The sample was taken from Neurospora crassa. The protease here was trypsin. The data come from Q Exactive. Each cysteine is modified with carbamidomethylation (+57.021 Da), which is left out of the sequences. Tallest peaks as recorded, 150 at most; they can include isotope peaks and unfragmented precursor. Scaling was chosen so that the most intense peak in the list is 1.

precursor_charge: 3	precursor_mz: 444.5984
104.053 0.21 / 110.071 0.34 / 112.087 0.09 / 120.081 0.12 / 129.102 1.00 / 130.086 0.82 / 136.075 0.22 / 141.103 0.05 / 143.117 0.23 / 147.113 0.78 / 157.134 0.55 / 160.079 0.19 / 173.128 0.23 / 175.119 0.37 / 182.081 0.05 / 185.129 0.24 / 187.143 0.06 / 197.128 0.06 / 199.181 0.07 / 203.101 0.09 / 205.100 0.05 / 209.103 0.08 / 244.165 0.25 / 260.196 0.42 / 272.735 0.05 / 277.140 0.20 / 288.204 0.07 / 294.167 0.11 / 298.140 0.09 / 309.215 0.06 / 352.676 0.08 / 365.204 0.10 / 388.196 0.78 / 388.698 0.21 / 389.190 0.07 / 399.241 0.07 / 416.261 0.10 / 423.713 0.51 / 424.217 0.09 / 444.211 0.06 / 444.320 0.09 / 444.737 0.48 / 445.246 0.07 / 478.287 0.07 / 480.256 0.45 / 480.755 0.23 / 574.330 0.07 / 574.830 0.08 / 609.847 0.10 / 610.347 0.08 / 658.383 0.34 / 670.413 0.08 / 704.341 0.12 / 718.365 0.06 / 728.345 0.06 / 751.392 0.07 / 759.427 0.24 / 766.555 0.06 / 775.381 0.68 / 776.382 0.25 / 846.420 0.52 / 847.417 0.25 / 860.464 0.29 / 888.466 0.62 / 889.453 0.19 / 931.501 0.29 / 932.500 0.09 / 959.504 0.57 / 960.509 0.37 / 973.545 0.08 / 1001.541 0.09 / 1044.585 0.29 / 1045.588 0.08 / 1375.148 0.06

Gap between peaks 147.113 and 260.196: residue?
Peak-to-peak difference 113.083; matches leucine or isoleucine (L/I), residue mass 113.084.

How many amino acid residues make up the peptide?
A total of 12 residues.

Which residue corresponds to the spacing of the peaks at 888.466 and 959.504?
The match is alanine (A): gap 71.038, residue mass 71.037.

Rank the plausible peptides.
IAHRPSPEALIK
Match probability: 0.99
Alternative assignments: nothing close

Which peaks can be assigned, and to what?
y1 at 147.11, y2 at 260.20, y3++ at 187.14, y6 at 670.41, y10++ at 574.33, y11++ at 609.85, b2 at 185.13, b4 at 478.29, b7 at 759.43, b8 at 888.47, b9 at 959.50, b9++ at 480.26, y1-H2O at 129.10, y1-NH3 at 130.09, a2 at 157.13, PEA internal at 298.14, AHR internal at 365.20, imm. H at 110.07, imm. R-NH3 at 112.09, b9++ isotope at 480.76, y10++ isotope at 574.83, y11++ isotope at 610.35, b9 isotope at 960.51